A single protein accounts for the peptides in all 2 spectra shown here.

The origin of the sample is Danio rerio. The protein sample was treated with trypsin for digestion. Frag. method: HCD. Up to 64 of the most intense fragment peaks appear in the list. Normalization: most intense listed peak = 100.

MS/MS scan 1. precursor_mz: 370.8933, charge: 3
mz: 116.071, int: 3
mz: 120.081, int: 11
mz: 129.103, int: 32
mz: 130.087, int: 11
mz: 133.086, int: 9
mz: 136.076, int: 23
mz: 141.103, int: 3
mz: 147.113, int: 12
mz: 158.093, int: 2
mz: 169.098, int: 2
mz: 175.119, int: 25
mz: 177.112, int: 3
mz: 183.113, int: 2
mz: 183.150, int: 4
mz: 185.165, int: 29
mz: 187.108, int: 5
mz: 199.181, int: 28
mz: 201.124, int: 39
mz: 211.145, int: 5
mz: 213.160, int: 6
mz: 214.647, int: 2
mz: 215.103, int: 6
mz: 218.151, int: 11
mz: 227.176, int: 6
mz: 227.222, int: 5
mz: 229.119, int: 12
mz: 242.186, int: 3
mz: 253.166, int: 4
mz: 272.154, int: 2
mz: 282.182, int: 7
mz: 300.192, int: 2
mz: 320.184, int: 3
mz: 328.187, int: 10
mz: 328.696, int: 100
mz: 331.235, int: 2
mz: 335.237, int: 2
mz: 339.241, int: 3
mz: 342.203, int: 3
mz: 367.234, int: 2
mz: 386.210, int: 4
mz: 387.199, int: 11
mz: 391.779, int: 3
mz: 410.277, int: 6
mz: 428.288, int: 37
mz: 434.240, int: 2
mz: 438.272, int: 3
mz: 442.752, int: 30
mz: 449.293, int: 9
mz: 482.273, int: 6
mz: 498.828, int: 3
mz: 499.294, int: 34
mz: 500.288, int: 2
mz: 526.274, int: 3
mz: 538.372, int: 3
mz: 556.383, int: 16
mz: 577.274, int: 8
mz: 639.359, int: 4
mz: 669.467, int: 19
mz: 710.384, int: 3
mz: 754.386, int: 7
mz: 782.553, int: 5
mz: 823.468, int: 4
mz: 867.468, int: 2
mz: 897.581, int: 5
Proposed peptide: IILDIRPDR
Est. probability: 99%
Ion assignments:
y1-NH3	158.09
y1	175.12
a2	199.18
b2	227.18
y4++	272.15
y5-NH3++	320.18
y5++	328.70
internal-ILD	342.20
y6++	386.21
y3	387.20
y7-NH3++	434.24
y7++	442.75
internal-DIRP	482.27
y8++	499.29
y4-NH3	526.27
y5-NH3	639.36
y6-NH3	754.39
y7-NH3	867.47
Probable second peptide in the scan: LVDIIKPLAK (3+), giving y1 147.11, b2 213.16, y2 218.15, b3 328.19, y3 331.24, y4 428.29, y5 556.38, y6 669.47, y7 782.55, y8 897.58

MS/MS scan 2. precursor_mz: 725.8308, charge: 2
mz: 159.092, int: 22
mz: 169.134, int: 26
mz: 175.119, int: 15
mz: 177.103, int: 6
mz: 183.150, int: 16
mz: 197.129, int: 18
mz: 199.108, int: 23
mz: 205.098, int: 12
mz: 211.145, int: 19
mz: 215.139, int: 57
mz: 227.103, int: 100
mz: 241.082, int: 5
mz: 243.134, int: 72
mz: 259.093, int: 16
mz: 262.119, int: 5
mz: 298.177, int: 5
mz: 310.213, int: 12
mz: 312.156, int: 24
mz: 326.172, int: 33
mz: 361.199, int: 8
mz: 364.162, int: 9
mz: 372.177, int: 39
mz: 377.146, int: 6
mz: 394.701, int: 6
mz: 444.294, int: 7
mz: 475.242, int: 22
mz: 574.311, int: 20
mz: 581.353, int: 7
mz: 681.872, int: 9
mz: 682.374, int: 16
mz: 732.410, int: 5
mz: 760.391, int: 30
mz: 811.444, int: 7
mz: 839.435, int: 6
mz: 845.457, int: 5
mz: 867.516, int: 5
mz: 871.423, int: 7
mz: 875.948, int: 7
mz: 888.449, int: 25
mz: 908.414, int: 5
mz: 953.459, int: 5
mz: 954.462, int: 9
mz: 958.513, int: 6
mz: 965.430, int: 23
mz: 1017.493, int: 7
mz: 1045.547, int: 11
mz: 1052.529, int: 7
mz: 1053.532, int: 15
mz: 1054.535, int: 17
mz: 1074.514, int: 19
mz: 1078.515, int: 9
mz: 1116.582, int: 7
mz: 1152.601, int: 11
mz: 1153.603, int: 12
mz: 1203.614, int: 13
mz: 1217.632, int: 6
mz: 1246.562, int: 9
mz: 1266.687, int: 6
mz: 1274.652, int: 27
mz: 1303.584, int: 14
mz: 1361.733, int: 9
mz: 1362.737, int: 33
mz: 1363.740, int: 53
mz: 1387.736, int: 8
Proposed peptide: FGGDGEQWVNWR
Est. probability: 99%
Ion assignments:
imm(W)	159.09
y1	175.12
a2	177.10
b2	205.10
b3	262.12
y2	361.20
b4	377.15
y3	475.24
y4	574.31
y5	760.39
y6-NH3	871.42
y6	888.45
y7	1017.49
y8	1074.51
y10	1246.56
y11	1303.58
Probable second peptide in the scan: IEEIPEVPLVVDDKVEGYK (3+), giving b2 243.13, b3 372.18, y8 953.46, y9 1052.53, y12 1361.73

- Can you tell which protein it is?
  RNA helicase (ddx43, B8A609).

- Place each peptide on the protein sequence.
  FGGDGEQWVNWR (51-62), IILDIRPDR (449-457).

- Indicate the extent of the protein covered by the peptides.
  21 out of 719 residues (3%).